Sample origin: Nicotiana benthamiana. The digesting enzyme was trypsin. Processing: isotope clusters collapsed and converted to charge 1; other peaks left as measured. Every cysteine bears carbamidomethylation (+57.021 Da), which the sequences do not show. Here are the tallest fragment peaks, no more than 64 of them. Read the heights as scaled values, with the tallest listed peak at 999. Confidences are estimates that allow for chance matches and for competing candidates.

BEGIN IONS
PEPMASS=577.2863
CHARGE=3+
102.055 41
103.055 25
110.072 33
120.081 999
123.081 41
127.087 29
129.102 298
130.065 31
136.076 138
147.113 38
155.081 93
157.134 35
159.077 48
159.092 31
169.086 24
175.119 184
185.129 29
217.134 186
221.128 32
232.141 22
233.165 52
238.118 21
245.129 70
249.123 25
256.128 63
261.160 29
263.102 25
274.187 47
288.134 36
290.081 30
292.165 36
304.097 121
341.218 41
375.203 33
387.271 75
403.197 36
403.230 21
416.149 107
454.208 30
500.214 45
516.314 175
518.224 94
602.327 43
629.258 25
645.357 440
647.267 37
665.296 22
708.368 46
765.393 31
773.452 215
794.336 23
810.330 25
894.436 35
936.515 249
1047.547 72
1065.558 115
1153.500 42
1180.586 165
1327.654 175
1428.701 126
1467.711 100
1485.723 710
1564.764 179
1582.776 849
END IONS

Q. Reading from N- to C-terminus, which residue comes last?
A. Arginine, i.e. R.

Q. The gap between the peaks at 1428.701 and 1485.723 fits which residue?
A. The match is glycine (G): gap 57.022, residue mass 57.021.

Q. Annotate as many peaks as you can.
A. immonium E = 102.06; immonium F = 120.08; internal PG-CO = 127.09; immonium Y = 136.08; internal PG = 155.08; internal GT = 159.08; y1 = 175.12; a2 = 217.13; internal TF-CO = 221.13; internal PGT-H2O = 238.12; b2 = 245.13; internal TF = 249.12; internal PGT = 256.13; internal FD = 263.10; y2 = 274.19; internal YK = 292.17; a4 = 375.20; y3 = 387.27; b4 = 403.20; y4 = 516.31; internal PGTFD = 518.22; y5 = 645.36; internal PGTFDE = 647.27; b6 = 665.30; y6 = 773.45; b7 = 794.34; y7 = 936.52; y8-H2O = 1047.55; y8 = 1065.56; y9 = 1180.59; y10 = 1327.65; y11 = 1428.70; y12-H2O = 1467.71; y12 = 1485.72; y13-H2O = 1564.76; y13 = 1582.78

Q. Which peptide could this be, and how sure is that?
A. FPGTFDEYKEELVR
Conf.: firm
Other possibilities: -

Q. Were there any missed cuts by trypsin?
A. missed=1; after K9.

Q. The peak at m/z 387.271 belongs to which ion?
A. The ion y3 accounts for m/z 387.271: the last 3 residues (LVR), charge 1+.

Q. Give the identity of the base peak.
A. m/z 120.081 is labelled immonium F, which refers to the immonium ion of phenylalanine.

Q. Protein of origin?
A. ABC transporter F family member 4-like (LOC104223746, A0A1U7W0J8, Nicotiana sylvestris), residues 704 to 717; it is shared, with other genes numbering 1.